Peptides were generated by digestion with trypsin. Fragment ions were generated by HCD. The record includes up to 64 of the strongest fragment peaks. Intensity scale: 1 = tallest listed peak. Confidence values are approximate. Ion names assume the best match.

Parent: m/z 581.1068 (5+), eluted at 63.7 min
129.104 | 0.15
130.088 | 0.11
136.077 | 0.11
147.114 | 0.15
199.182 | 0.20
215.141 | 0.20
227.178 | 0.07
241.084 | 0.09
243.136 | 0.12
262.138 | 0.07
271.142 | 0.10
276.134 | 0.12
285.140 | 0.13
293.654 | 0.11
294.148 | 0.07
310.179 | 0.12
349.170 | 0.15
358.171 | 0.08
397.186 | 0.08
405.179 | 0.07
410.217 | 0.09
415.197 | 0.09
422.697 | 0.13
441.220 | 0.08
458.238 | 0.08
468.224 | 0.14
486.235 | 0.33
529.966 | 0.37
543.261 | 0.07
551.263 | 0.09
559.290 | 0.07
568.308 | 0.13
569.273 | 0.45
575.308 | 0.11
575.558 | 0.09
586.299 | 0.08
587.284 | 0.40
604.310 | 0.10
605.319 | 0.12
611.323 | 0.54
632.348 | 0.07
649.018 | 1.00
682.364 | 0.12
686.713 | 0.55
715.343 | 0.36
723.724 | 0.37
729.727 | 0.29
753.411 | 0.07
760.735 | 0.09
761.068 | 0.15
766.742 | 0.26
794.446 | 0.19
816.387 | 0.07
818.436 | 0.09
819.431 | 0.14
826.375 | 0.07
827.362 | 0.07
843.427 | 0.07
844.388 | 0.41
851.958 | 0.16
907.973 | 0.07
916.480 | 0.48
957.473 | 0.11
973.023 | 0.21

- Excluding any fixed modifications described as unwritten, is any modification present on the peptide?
  None.

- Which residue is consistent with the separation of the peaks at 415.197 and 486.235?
  Measured gap 71.038 versus residue mass 71.037: a match to alanine (A).

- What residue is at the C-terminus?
  K (lysine).

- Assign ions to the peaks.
  129.104 is y1-H2O+, 130.088 is y1-NH3+, 136.077 is immonium Y, 147.114 is y1+, 199.182 is int LI-CO, 215.141 is int EL-CO, 227.178 is int LI, 243.136 is int EL, 285.140 is y4++, 294.148 is b5++, 310.179 is y2+, 349.170 is b6-H2O++, 358.171 is b6++, 397.186 is b3-H2O+, 410.217 is y6++, 415.197 is b3+, 422.697 is b7++, 441.220 is y3+, 458.238 is a4+, 468.224 is b4-H2O+, 486.235 is b4+, 529.966 is y12+++, 559.290 is a5+, 568.308 is y13+++, 587.284 is b5+, 611.323 is y14+++, 649.018 is y15+++, 682.364 is y5+, 686.713 is y16+++, 715.343 is b6+, 729.727 is y17+++, 794.446 is y12++, 816.387 is a7+, 819.431 is y6+, 826.375 is b7-H2O+, 827.362 is b7-NH3+, 844.388 is b7+, 851.958 is y13++, 907.973 is y14-NH3++, 916.480 is y14++, 957.473 is b8+, 973.023 is y15++

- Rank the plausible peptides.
  EREATQELIEDLRKELEHLQMYK (0.99)

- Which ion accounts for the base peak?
  Assignment for m/z 649.018: y15+++, i.e. the last 15 residues (IEDLRKELEHLQMYK), charge 3+.

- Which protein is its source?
  Rab11 family-interacting protein 4 (RAB11FIP4, Q86YS3), residues 492 to 514.